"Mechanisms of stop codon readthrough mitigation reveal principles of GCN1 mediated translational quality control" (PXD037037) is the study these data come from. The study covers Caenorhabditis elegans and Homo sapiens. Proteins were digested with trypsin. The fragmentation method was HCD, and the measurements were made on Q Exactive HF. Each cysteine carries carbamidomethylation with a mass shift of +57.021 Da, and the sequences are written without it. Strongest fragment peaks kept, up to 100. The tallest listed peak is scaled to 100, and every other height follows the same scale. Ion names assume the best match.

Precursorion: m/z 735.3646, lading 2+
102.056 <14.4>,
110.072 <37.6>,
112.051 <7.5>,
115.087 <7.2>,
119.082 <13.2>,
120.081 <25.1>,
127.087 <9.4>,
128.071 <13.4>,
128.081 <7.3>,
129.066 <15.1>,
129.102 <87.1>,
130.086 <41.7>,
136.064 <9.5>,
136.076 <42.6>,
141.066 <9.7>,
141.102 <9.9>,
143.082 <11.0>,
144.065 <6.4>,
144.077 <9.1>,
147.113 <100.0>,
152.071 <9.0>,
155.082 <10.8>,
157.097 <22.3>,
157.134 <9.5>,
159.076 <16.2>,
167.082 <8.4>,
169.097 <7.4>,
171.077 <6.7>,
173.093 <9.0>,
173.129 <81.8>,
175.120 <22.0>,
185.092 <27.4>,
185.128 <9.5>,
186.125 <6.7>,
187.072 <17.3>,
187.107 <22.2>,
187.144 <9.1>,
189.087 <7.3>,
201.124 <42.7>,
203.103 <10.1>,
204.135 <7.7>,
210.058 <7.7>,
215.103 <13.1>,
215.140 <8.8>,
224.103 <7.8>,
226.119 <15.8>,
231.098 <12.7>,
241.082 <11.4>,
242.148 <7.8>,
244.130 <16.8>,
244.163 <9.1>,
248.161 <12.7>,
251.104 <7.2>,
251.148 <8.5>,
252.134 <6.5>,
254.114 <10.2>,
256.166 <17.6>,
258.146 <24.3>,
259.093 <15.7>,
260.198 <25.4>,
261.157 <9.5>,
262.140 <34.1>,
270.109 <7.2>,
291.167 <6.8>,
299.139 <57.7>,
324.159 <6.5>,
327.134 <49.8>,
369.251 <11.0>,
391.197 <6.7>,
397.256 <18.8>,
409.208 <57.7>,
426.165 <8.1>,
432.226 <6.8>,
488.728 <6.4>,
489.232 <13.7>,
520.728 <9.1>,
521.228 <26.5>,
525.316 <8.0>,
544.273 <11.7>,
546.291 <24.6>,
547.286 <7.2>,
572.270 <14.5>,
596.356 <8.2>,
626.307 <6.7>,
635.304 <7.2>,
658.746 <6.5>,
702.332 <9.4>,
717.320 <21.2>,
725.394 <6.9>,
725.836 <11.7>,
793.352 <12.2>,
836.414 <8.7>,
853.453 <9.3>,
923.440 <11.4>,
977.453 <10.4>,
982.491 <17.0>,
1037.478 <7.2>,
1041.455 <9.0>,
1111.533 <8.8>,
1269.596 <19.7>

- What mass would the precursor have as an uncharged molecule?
  1468.715 Da [(m/z − 1.00728) × 2].

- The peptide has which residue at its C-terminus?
  Lysine (K)

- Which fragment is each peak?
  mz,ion
147.113,y1 +K
260.198,y2 +I
397.256,y3 +H
525.316,y4 +Q
596.356,y5 +A
725.394,y6 +E
853.453,y7 +Q
982.491,y8 +E
1111.533,y9 +E
1269.596,y11 +GT
635.304,y11++
201.124,b2 +SL
258.146,b3 +G
129.102,y1-H2O
130.086,y1-NH3
836.414,y7-NH3
626.307,y11-H2O++
173.129,a2
102.056,E immonium
110.072,H immonium

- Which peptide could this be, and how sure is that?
  SLGTEEQEAQHIK
Confidence in the match: 99%

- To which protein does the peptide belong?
  Septin and tuftelin-interacting protein 1 homolog (stip-1, Q17784, Caenorhabditis elegans), residues 367 to 379.

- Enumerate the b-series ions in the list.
  b2 and b3.

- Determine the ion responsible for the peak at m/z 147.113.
  m/z 147.113 is assigned as y1, that is, the last residue (K), charge 1+.

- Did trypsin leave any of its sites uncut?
  No missed cleavages.